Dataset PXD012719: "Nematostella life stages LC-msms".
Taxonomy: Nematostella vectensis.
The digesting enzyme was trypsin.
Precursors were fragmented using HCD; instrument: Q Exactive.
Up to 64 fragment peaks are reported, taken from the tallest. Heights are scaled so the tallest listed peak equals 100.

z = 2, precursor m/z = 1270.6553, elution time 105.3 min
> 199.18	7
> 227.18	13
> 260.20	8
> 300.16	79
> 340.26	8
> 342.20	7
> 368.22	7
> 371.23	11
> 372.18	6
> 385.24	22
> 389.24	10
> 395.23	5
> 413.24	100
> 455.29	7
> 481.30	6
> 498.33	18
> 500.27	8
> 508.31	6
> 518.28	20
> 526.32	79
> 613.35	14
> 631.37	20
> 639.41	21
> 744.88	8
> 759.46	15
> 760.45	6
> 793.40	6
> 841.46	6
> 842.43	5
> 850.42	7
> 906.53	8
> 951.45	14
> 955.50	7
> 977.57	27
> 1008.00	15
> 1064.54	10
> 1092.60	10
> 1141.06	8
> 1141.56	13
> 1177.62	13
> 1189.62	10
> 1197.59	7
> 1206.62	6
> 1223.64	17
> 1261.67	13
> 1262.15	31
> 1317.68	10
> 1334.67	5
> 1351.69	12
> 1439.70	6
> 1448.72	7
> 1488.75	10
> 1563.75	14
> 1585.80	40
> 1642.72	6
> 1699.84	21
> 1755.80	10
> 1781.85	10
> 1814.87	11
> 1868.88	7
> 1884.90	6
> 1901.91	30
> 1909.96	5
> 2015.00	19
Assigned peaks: [(199.18, "int. LL-CO"), (227.18, "int. LL"), (260.20, "y2"), (300.16, "b3"), (340.26, "int. LLI"), (342.20, "int. DLL"), (371.23, "y3-H2O"), (372.18, "int. LEE"), (385.24, "a4"), (389.24, "y3"), (395.23, "b4-H2O"), (413.24, "b4"), (455.29, "int. DLLI"), (498.33, "a5"), (500.27, "y4-H2O"), (508.31, "b5-H2O"), (518.28, "y4"), (526.32, "b5"), (613.35, "y5-H2O"), (631.37, "y5"), (639.41, "b6"), (744.88, "y12(2+)"), (759.46, "y6"), (793.40, "y13(2+)"), (841.46, "b8"), (850.42, "y14(2+)"), (906.53, "y7"), (951.45, "y16(2+)"), (955.50, "b9"), (977.57, "y8"), (1008.00, "y17(2+)"), (1064.54, "y18(2+)"), (1092.60, "y9"), (1141.06, "b20(2+)"), (1141.56, "b20(2+) M+1"), (1177.62, "y20(2+)"), (1189.62, "b11"), (1197.59, "b21(2+)"), (1223.64, "y10"), (1262.15, "prec-NH3(2+)"), (1317.68, "b12"), (1334.67, "y11-NH3"), (1351.69, "y11"), (1448.72, "b13"), (1488.75, "y12"), (1563.75, "b14"), (1585.80, "y13"), (1699.84, "y14"), (1781.85, "b16"), (1814.87, "y15"), (1901.91, "y16"), (1909.96, "b17"), (2015.00, "y17")]
Best hit: ADLLIISDNPHQMDAFKLEEIK (confidence 99%)
PTMs: none
Elemental formula: C113H182N28O36S
Calculated monoisotopic mass: 2539.2992 Da
Precursor mass error: -1.3 ppm
Share of listed intensity explained: 92%
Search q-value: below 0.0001
Order taken from the database: A1-D2